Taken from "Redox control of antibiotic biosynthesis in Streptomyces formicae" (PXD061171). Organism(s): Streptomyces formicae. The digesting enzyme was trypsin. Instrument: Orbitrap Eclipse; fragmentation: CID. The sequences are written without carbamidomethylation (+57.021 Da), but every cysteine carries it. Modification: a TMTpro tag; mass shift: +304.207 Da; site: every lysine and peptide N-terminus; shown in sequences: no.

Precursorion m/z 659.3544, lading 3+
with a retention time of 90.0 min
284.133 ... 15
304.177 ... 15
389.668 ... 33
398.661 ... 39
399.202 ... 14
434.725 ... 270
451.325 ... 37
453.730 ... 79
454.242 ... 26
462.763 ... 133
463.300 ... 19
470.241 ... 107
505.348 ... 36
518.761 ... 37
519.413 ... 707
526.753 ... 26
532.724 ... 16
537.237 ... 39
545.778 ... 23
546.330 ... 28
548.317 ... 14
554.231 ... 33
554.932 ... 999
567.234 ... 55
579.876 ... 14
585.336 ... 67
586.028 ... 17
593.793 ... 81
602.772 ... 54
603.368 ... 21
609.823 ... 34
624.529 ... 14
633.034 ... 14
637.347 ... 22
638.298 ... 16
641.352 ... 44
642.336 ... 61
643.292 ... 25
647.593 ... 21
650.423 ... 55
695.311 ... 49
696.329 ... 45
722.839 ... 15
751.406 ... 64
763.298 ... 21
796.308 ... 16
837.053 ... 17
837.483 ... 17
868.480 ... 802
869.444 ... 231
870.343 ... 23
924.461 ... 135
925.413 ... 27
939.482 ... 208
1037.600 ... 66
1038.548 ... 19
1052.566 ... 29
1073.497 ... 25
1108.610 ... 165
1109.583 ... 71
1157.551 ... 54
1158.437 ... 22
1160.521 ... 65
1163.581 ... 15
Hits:
- GWFTQIAPEGPLAER: 0.99
Modifications: only the fixed ones | Mass error: -3.8 ppm | Observed mass: 1975.041 Da
Interpreted peaks: 434.725 is y8^2, 470.241 is y9^2, 548.317 is b2, 585.336 is y5, 641.352 is y12^2, 642.336 is y6, 868.480 is y8, 924.461 is b5, 939.482 is y9, 1037.600 is b6, 1052.566 is y10, 1108.610 is b7, 1163.581 is y11-NH3